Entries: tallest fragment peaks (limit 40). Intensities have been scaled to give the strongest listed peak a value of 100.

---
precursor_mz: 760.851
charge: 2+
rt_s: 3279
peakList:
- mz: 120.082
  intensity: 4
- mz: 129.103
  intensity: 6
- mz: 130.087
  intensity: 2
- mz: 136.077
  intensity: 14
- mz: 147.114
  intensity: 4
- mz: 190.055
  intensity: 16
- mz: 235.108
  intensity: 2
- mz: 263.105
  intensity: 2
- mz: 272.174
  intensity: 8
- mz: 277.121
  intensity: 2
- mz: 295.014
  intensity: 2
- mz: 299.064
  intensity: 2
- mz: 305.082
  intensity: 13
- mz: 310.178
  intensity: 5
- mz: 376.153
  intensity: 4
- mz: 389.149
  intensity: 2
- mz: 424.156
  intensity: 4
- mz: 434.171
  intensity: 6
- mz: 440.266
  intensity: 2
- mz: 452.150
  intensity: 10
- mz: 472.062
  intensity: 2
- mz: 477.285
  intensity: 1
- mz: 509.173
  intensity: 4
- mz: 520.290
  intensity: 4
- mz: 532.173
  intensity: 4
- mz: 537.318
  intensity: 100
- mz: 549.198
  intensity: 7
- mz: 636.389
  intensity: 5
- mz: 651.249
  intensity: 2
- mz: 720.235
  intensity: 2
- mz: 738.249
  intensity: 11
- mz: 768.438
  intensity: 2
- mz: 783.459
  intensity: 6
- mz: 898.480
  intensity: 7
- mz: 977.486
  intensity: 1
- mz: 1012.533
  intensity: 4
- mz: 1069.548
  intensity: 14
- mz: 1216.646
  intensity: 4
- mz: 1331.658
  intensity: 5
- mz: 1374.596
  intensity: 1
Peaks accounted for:
272.174 y2 +PR
440.266 y4 +PA
537.318 y5 +P
636.389 y6 +V
783.459 y7 +F
898.480 y8 +D
1012.533 y9 +N
1069.548 y10 +G
1331.658 y12 +DF
190.055 b1 +[Acetyl]-M[Oxidation]
305.082 b2 +D
452.150 b3 +F
509.173 b4 +G
738.249 b6 +ND
520.290 y5-NH3
310.178 y6-NH3²⁺
720.235 b6-H2O
424.156 a3
235.108 DF-CO internal
263.105 DF internal
434.171 DFGN internal
120.082 imm(F)
Putative peptide: [Acetyl]-M[Oxidation]DFGNDFVPPAPR
Estimated probability: 99%
Modifications: acetylation on the N-terminus and oxidation on M1
Cleavages seen: 10 of 12
Protein match: Reticulon-4 (RTN4, Q9NQC3)
Protein positions: 79-91
Organism: Homo sapiens
Order not fixed by the main ion series: P10-A11, P12-R13

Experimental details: The sample under study is from Homo sapiens. Precursors were fragmented using HCD.